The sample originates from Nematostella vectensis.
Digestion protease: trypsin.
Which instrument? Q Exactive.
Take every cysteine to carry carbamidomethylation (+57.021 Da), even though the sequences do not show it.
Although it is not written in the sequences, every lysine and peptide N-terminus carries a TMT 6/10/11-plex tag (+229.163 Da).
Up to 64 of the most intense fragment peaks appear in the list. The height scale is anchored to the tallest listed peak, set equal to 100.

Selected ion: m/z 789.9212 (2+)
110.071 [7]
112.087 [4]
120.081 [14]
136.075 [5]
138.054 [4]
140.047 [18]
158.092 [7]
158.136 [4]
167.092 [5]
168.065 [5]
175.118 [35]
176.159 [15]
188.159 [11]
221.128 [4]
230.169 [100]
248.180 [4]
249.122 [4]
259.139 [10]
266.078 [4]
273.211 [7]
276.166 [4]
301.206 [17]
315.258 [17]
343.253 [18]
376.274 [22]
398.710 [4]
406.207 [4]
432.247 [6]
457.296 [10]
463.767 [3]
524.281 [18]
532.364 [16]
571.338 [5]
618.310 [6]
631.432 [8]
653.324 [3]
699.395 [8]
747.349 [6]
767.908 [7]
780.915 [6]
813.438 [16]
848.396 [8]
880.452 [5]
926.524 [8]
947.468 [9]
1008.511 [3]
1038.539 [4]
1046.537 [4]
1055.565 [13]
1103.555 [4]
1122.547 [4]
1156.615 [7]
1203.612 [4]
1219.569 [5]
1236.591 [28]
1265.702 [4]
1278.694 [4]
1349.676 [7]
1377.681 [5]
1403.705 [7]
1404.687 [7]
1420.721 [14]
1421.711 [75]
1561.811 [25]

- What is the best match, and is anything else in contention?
  INNQNLETFTR (90%)

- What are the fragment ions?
  175.118: y_1 +R | 276.166: y_2 +T | 524.281: y_4 +TF | 653.324: y_5 +E | 880.452: y_7 +NL | 1008.511: y_8 +Q | 1122.547: y_9 +N | 1236.591: y_10 +N | 343.253: b_1 +I | 457.296: b_2 +N | 571.338: b_3 +N | 699.395: b_4 +Q | 813.438: b_5 +N | 926.524: b_6 +L | 1055.565: b_7 +E | 1156.615: b_8 +T | 158.092: y_1-17 | 259.139: y_2-17 | 406.207: y_3-17 | 1219.569: y_10-17 | 1038.539: b_7-17 | 315.258: a_1 | 780.915: prec-18^2 | 112.087: Imm-R-17 | 120.081: Imm-F | 230.169: whole tag

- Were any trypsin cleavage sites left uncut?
  There are none.

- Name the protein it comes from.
  Uncharacterized protein (NEMVEDRAFT_v1g197356, A7RHW6), residues 269 to 279 (other genes whose proteins hold it: 1).

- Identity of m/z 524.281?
  Ion: y_4. m/z: 524.281. Corresponds to the last 4 residues (TFTR), charge 1+.